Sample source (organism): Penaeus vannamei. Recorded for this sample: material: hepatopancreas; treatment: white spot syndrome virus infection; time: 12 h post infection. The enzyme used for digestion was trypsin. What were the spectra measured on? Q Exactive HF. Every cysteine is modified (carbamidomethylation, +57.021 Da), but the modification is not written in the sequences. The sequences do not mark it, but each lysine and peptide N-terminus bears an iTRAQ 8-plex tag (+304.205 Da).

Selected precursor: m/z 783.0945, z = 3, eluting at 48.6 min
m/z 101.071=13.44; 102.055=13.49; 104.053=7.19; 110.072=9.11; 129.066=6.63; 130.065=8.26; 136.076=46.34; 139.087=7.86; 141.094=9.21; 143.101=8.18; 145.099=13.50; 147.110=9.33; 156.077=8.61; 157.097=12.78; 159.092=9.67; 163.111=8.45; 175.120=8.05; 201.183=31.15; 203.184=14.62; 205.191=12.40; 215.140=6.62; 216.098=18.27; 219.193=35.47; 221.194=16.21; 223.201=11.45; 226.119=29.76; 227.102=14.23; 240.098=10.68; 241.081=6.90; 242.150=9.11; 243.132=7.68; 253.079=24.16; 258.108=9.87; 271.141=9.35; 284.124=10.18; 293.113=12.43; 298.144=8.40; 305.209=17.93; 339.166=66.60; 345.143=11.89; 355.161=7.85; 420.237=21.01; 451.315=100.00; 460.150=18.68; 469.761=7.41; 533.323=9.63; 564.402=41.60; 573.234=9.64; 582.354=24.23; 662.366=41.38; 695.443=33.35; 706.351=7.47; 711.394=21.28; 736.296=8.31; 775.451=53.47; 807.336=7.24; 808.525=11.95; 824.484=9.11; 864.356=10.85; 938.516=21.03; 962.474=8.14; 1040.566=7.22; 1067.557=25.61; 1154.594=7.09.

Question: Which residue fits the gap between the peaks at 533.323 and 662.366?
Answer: Gap of 129.043 observed, consistent with residue mass 129.043 for glutamate (E).

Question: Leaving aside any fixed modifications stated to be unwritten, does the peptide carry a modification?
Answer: Nope.

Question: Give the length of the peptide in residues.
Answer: 14 amino acid residues.

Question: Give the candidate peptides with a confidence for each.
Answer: DLEIYESQEQLMLK, 99%

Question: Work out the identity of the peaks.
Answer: 451.315 (y1), 775.451 (b4), 136.076 (imm(Y)), 564.402 (y2), 662.366 (b3), 695.443 (y3), 1067.557 (b6), 938.516 (b5), 420.237 (b1), 102.055 (imm(E)), 101.071 (imm(Q)), 808.525 (y4), 345.143 (int(ESQ)), 533.323 (b2), 104.053 (imm(M)), 1154.594 (b7)

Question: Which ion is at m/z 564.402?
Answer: m/z 564.402 represents y2, namely the last 2 residues (LK), charge 1+.

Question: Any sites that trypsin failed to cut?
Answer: None.

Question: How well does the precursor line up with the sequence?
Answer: Theoretical m/z = 783.0940, thus error = +0.6 ppm.

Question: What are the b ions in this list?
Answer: b1, b2, b3, b4, b5, b6 and b7.